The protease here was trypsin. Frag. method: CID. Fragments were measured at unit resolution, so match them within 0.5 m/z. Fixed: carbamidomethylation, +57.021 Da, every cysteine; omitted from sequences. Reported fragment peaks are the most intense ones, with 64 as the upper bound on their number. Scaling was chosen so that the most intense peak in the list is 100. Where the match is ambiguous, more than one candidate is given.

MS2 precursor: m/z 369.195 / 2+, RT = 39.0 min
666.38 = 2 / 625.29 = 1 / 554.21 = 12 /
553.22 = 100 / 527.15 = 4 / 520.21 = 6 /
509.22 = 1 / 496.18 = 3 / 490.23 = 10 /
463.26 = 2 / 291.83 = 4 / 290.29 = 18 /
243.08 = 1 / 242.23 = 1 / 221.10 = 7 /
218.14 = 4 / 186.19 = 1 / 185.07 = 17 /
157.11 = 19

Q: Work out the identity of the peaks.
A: {"218.14": "y2", "496.18": "y4", "553.22": "y5", "185.07": "b2", "520.21": "b5", "157.11": "a2", "554.21": "y5+i"}

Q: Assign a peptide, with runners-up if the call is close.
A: ALGYDAK 99%

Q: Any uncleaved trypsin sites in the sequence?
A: No missed cleavages.